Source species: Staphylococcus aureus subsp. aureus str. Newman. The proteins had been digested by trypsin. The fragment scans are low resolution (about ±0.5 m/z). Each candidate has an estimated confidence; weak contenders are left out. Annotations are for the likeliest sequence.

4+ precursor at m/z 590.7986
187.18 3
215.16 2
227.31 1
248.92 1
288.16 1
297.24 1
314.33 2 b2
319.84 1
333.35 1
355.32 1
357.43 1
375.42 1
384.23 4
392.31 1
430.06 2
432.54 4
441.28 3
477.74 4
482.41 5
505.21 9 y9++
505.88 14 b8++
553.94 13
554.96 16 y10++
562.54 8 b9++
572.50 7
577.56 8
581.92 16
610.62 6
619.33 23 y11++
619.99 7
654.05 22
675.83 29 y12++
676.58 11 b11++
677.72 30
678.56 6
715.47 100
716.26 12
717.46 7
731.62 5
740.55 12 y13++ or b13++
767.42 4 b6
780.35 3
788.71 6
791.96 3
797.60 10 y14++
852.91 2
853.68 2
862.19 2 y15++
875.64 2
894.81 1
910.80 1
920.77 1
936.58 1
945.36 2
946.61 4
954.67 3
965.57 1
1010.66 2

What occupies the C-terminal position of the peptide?
It is asparagine (N).

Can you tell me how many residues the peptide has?
20 residues in total.

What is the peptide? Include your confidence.
- FR[Label:13C(6)15N(4)]PINENELEVGAFK[Label:13C(6)15N(2)]DVNHN	0.99

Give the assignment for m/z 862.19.
The ion y15++ gives the peak at m/z 862.19; it corresponds to the last 15 residues (ENELEVGAFKDVNHN), charge 2+.